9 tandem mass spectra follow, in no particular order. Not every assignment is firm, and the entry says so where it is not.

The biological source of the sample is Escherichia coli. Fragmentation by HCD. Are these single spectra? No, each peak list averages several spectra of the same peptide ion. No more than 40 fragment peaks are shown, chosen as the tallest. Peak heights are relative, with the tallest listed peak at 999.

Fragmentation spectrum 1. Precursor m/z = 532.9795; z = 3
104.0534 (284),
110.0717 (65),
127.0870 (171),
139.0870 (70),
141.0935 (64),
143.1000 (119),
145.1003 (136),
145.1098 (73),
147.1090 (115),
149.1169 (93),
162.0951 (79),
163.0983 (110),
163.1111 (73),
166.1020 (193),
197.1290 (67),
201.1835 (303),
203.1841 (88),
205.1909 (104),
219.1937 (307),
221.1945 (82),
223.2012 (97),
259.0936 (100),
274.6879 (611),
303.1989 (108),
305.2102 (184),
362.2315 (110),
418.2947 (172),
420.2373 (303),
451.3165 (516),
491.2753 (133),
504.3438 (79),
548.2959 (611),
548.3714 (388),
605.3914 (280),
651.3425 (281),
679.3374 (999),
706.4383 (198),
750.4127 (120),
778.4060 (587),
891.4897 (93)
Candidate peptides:
1. [iTRAQ8plex]-GEGMVLTGPK[iTRAQ8plex] [0.99]
Elemental formula: C56[13C]14H121N17[15N]2O20S | Calculated mass: 1595.9166 Da | Cleavages seen: 9 of 9 | Residues the ladder does not order: none
Annotation:
m/z 104.0534: imm M
m/z 274.6879: y2^2+
m/z 303.1989: y3^2+
m/z 305.2102: whole tag
m/z 362.2315: b1
m/z 451.3165: y1
m/z 491.2753: b2
m/z 548.2959: b3
m/z 548.3714: y2
m/z 605.3914: y3
m/z 651.3425: a4
m/z 679.3374: b4
m/z 706.4383: y4
m/z 750.4127: a5
m/z 778.4060: b5
m/z 891.4897: b6

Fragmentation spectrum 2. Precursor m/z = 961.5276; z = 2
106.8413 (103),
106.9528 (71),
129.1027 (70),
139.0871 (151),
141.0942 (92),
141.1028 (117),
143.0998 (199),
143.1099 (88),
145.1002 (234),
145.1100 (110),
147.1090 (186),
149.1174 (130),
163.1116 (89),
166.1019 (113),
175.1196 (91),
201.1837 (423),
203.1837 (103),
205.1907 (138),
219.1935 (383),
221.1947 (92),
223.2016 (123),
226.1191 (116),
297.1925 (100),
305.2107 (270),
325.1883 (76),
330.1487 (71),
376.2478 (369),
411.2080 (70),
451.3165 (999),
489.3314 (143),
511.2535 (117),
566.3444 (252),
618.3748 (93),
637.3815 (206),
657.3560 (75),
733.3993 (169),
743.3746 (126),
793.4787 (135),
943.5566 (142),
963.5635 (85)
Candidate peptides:
1. [iTRAQ8plex]-AIENFYISNN[Deamidated]K[iTRAQ8plex] [0.65]
2. [iTRAQ8plex]-AIEN[Deamidated]FYISNNK[iTRAQ8plex] [0.35]
Annotation (top candidate):
m/z 305.2107: whole tag
m/z 376.2478: b1
m/z 451.3165: y1
m/z 489.3314: b2
m/z 511.2535: internal FYIS
m/z 566.3444: y2
m/z 618.3748: b3

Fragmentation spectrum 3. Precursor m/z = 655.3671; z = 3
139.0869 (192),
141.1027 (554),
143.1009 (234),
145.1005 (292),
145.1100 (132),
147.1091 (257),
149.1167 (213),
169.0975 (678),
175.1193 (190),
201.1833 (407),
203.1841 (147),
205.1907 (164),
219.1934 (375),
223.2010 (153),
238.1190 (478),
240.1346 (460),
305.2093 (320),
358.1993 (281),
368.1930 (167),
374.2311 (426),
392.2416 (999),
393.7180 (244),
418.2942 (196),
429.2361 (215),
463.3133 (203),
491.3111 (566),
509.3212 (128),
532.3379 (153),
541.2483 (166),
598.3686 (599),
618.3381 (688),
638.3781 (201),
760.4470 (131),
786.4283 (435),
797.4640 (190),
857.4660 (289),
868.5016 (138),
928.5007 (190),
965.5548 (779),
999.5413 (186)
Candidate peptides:
1. [iTRAQ8plex]-ESAPAAPAPAAQPALAAR [0.85]
2. something else [0.15]
Elemental formula: C79[13C]7H142N25[15N]O26 | Calculated mass: 1963.0794 Da | Cleavages seen: 6 of 17 | Residues the ladder does not order: E1-P7, A11-Q12, P13-A17
Annotation:
m/z 175.1193: y1
m/z 305.2093: whole tag
m/z 598.3686: y6
m/z 797.4640: y8
m/z 868.5016: y9
m/z 928.5007: b7
m/z 965.5548: y10
m/z 999.5413: b8

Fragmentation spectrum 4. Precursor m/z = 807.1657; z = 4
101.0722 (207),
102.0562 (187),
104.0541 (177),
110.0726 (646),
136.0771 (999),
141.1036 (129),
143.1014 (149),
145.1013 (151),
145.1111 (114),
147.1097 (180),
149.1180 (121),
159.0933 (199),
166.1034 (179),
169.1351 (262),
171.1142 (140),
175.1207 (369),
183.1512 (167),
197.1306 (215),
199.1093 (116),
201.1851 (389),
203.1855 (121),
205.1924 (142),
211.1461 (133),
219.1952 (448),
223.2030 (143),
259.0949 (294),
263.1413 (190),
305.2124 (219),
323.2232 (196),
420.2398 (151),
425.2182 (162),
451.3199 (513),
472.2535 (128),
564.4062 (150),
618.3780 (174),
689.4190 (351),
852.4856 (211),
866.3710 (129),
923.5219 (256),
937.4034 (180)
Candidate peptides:
1. [iTRAQ8plex]-DVVAYAVQN[Deamidated]GIPVPTFAAAVAYYDSYR [0.90]
Elemental formula: C143[13C]7H221N34[15N]O44 | Calculated mass: 3224.6337 Da | Cleavages seen: 9 of 26 | Residues the ladder does not order: V7-V20, Y22-D24, S25-Y26
Annotation:
m/z 101.0722: imm Q
m/z 136.0771: imm Y
m/z 175.1207: y1
m/z 305.2124: whole tag
m/z 420.2398: b1
m/z 425.2182: y3
m/z 618.3780: b3
m/z 689.4190: b4
m/z 852.4856: b5
m/z 866.3710: y6
m/z 923.5219: b6
m/z 937.4034: y7

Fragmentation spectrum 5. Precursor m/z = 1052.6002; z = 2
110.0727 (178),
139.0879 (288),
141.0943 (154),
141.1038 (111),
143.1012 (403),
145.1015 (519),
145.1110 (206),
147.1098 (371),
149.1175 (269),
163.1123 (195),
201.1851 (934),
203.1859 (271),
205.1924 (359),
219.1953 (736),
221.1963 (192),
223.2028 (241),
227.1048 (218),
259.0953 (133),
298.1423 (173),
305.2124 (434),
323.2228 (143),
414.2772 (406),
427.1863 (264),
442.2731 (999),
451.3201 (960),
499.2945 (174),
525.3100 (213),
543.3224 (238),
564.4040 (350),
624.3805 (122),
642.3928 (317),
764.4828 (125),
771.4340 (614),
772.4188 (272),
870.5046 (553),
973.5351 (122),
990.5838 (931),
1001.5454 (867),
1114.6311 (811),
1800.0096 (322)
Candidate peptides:
1. [iTRAQ8plex]-HTVEVMIPEAEIK[iTRAQ8plex] [0.99]
Elemental formula: C80[13C]14H158N22[15N]2O27S | Calculated mass: 2103.1859 Da | Cleavages seen: 10 of 12 | Residues the ladder does not order: P8-E9, A10-E11
Annotation:
m/z 110.0727: imm H
m/z 227.1048: internal PE
m/z 298.1423: internal PEA
m/z 305.2124: whole tag
m/z 414.2772: a1
m/z 427.1863: internal PEAE
m/z 442.2731: b1
m/z 451.3201: y1
m/z 525.3100: b2-18
m/z 543.3224: b2
m/z 564.4040: y2
m/z 624.3805: b3-18
m/z 642.3928: b3
m/z 764.4828: y4
m/z 771.4340: b4
m/z 870.5046: b5
m/z 990.5838: y6
m/z 1001.5454: b6
m/z 1114.6311: b7

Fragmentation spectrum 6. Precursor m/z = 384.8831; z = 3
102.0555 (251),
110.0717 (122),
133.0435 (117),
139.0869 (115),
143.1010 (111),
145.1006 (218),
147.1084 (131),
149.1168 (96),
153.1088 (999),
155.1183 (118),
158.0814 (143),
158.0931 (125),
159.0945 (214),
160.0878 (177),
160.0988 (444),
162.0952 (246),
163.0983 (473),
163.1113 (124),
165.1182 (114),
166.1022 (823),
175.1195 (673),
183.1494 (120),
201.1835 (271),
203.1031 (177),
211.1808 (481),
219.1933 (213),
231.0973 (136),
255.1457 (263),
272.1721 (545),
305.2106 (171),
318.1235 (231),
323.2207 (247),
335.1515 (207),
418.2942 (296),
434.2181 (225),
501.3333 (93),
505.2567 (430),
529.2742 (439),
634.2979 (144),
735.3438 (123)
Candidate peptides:
1. [iTRAQ8plex]-ITEAVC[Carbamidomethyl]R [0.99]
Elemental formula: C41[13C]7H85N14[15N]O15S | Calculated mass: 1151.6275 Da | Cleavages seen: 6 of 6 | Residues the ladder does not order: none
Annotation:
m/z 102.0555: imm E
m/z 133.0435: imm C(cam)
m/z 158.0931: y1-17
m/z 175.1195: y1
m/z 305.2106: whole tag
m/z 318.1235: y2-17
m/z 335.1515: y2
m/z 418.2942: b1
m/z 434.2181: y3
m/z 501.3333: b2-18
m/z 505.2567: y4
m/z 634.2979: y5
m/z 735.3438: y6

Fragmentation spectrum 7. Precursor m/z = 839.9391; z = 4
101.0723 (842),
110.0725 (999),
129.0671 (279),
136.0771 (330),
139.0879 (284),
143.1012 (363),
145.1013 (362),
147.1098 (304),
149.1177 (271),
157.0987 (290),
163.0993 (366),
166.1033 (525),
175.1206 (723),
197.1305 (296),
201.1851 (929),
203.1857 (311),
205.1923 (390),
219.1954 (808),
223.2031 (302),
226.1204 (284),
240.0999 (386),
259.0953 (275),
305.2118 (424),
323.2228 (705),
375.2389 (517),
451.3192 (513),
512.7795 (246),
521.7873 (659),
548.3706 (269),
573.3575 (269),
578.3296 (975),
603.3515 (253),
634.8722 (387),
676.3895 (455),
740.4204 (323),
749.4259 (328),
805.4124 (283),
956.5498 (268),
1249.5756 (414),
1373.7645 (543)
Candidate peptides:
1. [iTRAQ8plex]-ISNAHSQLLTQLQQQLSDNQSDIDSLR [0.90]
Elemental formula: C133[13C]7H234N43[15N]O51 | Calculated mass: 3355.7275 Da | Cleavages seen: 9 of 26 | Residues the ladder does not order: I1-Q7, T10-Q11, L12-L16, S17-Q20, S21-D22, I23-D24, S25-L26
Annotation:
m/z 101.0723: imm Q
m/z 110.0725: imm H
m/z 175.1206: y1
m/z 305.2118: whole tag
m/z 375.2389: y3
m/z 512.7795: b7-18^2+
m/z 521.7873: b7^2+
m/z 578.3296: b8^2+
m/z 603.3515: y5
m/z 634.8722: b9^2+
m/z 676.3895: b10-18^2+
m/z 740.4204: b11-18^2+
m/z 749.4259: b11^2+
m/z 805.4124: y7
m/z 1249.5756: y11

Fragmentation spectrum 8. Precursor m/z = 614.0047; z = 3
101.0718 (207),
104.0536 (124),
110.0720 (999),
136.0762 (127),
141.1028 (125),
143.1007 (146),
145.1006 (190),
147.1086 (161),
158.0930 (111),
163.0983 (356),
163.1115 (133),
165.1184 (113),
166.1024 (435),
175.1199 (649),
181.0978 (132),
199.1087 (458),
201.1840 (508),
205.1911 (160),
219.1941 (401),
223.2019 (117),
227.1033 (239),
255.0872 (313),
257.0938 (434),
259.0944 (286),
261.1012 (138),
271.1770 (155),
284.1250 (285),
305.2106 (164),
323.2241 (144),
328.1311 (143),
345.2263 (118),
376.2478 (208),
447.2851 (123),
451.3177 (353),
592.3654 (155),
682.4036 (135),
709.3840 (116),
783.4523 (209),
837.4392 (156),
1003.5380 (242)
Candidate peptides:
1. [iTRAQ8plex]-AAFN[Deamidated]QMVQGHK[iTRAQ8plex] [0.99]
Elemental formula: C67[13C]14H130N22[15N]2O22S | Calculated mass: 1838.9923 Da | Cleavages seen: 5 of 10 | Residues the ladder does not order: F3-N4, M6-H10
Annotation:
m/z 101.0718: imm Q
m/z 104.0536: imm M
m/z 110.0720: imm H
m/z 305.2106: whole tag
m/z 376.2478: b1
m/z 447.2851: b2
m/z 451.3177: y1
m/z 709.3840: b4
m/z 837.4392: b5

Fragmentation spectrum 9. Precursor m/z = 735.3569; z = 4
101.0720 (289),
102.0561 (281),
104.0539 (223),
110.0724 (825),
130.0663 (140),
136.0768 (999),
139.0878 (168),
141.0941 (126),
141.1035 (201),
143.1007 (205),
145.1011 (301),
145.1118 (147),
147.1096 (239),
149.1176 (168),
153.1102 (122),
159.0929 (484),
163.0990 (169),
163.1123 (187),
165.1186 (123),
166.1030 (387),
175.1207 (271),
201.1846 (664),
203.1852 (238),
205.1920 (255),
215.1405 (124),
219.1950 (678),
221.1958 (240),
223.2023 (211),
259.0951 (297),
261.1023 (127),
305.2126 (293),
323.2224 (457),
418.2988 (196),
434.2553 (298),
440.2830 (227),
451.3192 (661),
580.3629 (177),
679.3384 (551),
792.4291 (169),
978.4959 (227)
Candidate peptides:
1. [iTRAQ8plex]-EMNIADYDAELWQAM[Oxidation]EQEK[iTRAQ8plex] [0.90]
Elemental formula: C113[13C]14H196N30[15N]2O43S2 | Calculated mass: 2937.3986 Da | Cleavages seen: 6 of 18 | Residues the ladder does not order: M2-N3, A5-D6, Y7-Q17
Annotation:
m/z 101.0720: imm Q
m/z 102.0561: imm E
m/z 104.0539: imm M
m/z 136.0768: imm Y
m/z 159.0929: imm W
m/z 305.2126: whole tag
m/z 434.2553: b1
m/z 451.3192: y1
m/z 580.3629: y2
m/z 679.3384: b3
m/z 792.4291: b4
m/z 978.4959: b6